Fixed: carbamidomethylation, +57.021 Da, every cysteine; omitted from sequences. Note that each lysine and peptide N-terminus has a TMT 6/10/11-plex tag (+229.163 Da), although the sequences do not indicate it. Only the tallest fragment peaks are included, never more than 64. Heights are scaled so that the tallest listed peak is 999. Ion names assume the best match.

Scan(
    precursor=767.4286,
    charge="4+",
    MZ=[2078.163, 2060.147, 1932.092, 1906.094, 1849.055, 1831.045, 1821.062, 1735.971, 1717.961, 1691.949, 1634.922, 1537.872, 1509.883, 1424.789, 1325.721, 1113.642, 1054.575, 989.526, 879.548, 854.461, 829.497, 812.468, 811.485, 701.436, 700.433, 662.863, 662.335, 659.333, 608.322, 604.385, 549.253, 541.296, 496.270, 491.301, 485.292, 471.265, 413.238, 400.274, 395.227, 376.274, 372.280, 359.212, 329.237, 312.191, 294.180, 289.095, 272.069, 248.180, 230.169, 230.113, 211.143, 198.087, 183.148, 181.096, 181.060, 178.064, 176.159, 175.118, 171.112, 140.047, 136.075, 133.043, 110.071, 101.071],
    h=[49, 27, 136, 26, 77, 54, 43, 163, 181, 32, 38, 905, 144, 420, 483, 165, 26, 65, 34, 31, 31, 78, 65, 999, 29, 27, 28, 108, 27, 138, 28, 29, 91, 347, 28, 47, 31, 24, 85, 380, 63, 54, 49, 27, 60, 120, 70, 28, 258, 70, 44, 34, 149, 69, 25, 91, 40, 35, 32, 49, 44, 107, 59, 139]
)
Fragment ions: 376.274 -> y1+, 491.301 -> y2+, 604.385 -> y3+, 701.436 -> y4+, 829.497 -> y5+, 989.526 -> y6+, 359.212 -> b1+, 496.270 -> b2+, 659.333 -> b3+, 1113.642 -> b5+, 1325.721 -> b7+, 1424.789 -> b8+, 1537.872 -> b9+, 1634.922 -> b10+, 1735.971 -> b11+, 1849.055 -> b12+, 2078.163 -> b14+, 294.180 -> y3-NH3++, 811.485 -> y5-H2O+, 812.468 -> y5-NH3+, 1717.961 -> b11-H2O+, 1831.045 -> b12-H2O+, 1932.092 -> b13-H2O+, 2060.147 -> b14-H2O+, 1509.883 -> a9+, 1821.062 -> a12+, 183.148 -> internal IP-CO, 211.143 -> internal IP, 230.113 -> internal TQ, 289.095 -> internal QC, 312.191 -> internal IPT, 413.238 -> internal PTLT, 541.296 -> internal PTLTQ, 879.548 -> internal PKPDVI, 101.071 -> immonium Q, 110.071 -> immonium H, 133.043 -> immonium C(cam), 136.075 -> immonium Y, 230.169 -> whole tag
Ranked matches:
1. EHYPKPDVIPTLTQCQPIDK, 99%
PTMs: only the fixed ones; Molecular formula: C130[13C]12H227N30[15N]3O39S; Monoisotopic mass: 3065.6828 Da; Error: +0.8 ppm; Intensity explained: 86%; From protein: EGF-like domain-containing protein (NEMVEDRAFT_v1g213913, A7SKZ9); Residues: 1282-1301; Protein's organism: Nematostella vectensis; Precursor neutral mass: 3065.685 Da; Stretches of unproven order: P4-K5, P6-D7, T13-Q14

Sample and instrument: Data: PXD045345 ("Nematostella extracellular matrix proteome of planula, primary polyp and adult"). Organism of origin: Nematostella vectensis. Sample details: material: decellularized mesoglea (extracellular matrix). Proteolysis: trypsin. Analysis was carried out on Q Exactive.